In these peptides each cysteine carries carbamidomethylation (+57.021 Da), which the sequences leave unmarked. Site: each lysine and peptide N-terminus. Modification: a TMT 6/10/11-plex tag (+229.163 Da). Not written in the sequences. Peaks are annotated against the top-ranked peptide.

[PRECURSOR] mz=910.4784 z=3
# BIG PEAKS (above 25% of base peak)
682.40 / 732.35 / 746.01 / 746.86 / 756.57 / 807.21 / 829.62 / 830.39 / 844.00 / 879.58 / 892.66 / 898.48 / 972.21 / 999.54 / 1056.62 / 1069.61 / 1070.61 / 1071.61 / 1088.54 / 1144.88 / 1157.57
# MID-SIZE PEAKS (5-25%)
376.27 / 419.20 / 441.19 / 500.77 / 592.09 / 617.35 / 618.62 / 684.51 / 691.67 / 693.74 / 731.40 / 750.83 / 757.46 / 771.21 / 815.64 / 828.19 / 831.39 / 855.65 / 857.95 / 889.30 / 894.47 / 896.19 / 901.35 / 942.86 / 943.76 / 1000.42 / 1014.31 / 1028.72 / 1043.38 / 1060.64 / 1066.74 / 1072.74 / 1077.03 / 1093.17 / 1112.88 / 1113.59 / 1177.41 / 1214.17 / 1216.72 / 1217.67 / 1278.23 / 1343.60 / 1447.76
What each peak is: 901.35 is y7, 1043.38 is y9, 1343.60 is y11, 419.20 is b5^2, 500.77 is b6^2, 1113.59 is b7, 693.74 is b10^2, 844.00 is b12^2, 879.58 is b13^2, 1028.72 is b16^2, 1093.17 is b17^2, 1214.17 is b19^2, 1278.23 is b20^2, 972.21 is b15^2 or y8, 1157.57 is y10 or b18^2
First choice: IFPHLYLGSEWNAANLEELQR (99%)
Mods: only the fixed ones
Theoretical neutral mass: 2728.4176 Da
Error: -1.5 ppm
Intensity explained: 20%
Protein: Protein phosphatase Slingshot homolog 3 (SSH3, Q8TE77)
Residues: 332-352
Precursor neutral mass: 2728.413 Da
Order not shown by the fragments: I1-L5, G8-E10, W11-N12, N15-L16, E18-L19

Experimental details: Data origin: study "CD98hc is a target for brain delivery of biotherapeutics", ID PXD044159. Biological source: Homo sapiens. Enzyme: trypsin. The measurements used Orbitrap Fusion as the mass spectrometer and CID for fragmentation. Fragment m/z values are accurate only to about 0.5.